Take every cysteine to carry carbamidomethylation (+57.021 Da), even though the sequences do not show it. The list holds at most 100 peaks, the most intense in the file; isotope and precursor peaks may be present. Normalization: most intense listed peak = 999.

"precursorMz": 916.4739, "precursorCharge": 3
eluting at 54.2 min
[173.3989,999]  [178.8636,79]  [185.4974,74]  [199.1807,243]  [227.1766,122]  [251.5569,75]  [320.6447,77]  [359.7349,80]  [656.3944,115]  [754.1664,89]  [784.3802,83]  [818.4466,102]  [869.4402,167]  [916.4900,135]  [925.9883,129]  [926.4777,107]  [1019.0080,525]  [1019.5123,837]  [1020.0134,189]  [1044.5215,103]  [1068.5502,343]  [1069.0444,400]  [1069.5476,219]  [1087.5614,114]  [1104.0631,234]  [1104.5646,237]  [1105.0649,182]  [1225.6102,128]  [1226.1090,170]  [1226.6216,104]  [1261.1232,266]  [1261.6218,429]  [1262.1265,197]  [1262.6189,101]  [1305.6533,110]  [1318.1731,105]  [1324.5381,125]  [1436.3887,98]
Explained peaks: y9 = 1087.56 | y11 +AF = 1305.65 | y13^2+ +DF = 784.38 | y15^2+ +GL = 869.44 | y16^2+ +I = 925.99 | y18^2+ +GE = 1019.01 | y19^2+ +V = 1068.55 | y20^2+ +A = 1104.06 | y22^2+ +NE = 1225.61 | y23^2+ +A = 1261.12 | b2 +II = 227.18 | a2 = 199.18 | y18^2+ iso1 = 1019.51 | y18^2+ iso2 = 1020.01 | y19^2+ iso1 = 1069.04 | y19^2+ iso2 = 1069.55 | y20^2+ iso1 = 1104.56 | y20^2+ iso2 = 1105.06 | y22^2+ iso1 = 1226.11 | y23^2+ iso1 = 1261.62 | y23^2+ iso2 = 1262.13 | y23^2+ iso3 = 1262.62
Candidate peptides:
* IIANEAVGEIGLDFAFSHFDELLAR: 90%
Modifications: none
Elemental formula: C126H191N31O38
Mass error: +1.2 ppm
Backbone bonds with an ion: 10 of 24
Order not fixed by the main ion series: N4-E5, G8-E9, G11-L12, D13-F14, A15-F16, S17-R25

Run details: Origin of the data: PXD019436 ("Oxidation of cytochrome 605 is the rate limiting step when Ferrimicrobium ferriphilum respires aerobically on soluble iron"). Sample organism: Ferrimicrobium acidiphilum DSM 19497. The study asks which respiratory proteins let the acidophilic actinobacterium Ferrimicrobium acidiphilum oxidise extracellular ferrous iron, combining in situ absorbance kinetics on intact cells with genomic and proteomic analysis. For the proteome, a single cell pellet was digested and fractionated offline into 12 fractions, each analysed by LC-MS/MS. Recorded for this sample: run type: fraction series; strain: DSM 19497; material: cells; fraction: basic reverse phase fraction 03. Proteolysis: trypsin. The mass spectrometer used was Orbitrap Fusion, with HCD as the fragmentation method.